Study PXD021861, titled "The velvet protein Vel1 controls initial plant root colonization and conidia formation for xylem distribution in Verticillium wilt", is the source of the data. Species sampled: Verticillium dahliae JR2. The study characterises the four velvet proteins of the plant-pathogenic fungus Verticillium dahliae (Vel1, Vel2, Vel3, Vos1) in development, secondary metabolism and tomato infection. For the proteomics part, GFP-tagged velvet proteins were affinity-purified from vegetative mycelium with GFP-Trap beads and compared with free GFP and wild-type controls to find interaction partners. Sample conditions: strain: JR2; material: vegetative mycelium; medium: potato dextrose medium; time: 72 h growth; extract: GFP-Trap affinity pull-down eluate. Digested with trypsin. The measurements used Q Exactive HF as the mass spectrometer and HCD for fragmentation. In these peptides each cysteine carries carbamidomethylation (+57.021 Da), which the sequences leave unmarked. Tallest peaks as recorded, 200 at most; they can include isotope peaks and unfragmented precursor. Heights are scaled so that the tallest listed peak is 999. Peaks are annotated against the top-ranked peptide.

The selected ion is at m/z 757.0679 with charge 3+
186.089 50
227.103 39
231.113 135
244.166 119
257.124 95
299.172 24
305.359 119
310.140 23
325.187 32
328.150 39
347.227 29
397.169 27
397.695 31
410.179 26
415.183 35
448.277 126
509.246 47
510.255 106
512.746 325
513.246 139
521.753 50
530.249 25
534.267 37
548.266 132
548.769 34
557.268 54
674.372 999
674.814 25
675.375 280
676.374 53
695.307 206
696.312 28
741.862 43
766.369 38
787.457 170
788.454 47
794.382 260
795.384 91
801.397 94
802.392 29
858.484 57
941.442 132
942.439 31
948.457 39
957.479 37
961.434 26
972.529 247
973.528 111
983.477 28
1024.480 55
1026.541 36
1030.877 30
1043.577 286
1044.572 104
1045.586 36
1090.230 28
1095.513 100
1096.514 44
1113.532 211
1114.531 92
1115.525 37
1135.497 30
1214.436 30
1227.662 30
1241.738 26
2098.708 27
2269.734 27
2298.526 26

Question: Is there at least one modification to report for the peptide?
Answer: No modification to report.

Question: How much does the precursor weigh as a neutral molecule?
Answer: First m/z − 1.00728, then × 3: 2268.182 Da.

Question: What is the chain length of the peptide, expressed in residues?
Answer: A total of 22 residues.

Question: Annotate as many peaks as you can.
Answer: 186.089 (internal AN), 227.103 (internal PE), 257.124 (internal ANA), 299.172 (internal IAN), 310.140 (internal PET-H2O), 328.150 (internal PET), 347.227 (y3), 397.695 (b8(2+)), 410.179 (b4), 415.183 (internal PETS), 448.277 (y4), 509.246 (b5), 512.746 (b10-H2O(2+)), 513.246 (b10-H2O(2+)+i), 521.753 (b10(2+)), 548.266 (b11-H2O(2+)), 548.769 (b11-H2O(2+)+i), 557.268 (b11(2+)), 674.372 (y6), 675.375 (y6+i), 676.374 (y6+2i), 695.307 (b7), 696.312 (b7+i), 741.862 (b15(2+)), 787.457 (y7), 788.454 (y7+i), 794.382 (b8), 795.384 (b8+i), 858.484 (y8), 941.442 (b9), 942.439 (b9+i), 972.529 (y9), 973.528 (y9+i), 1024.480 (b10-H2O), 1026.541 (y10-NH3), 1043.577 (y10), 1044.572 (y10+i), 1095.513 (b11-H2O), 1096.514 (b11-H2O+i), 1113.532 (b11), 1114.531 (b11+i), 1115.525 (b11+2i)

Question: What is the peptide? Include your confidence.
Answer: TGHNVADVFTAIANAIPETSLK
Est. probability: 99%

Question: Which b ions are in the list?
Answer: b4, b5, b7, b8, b9, b10, b11 and b15.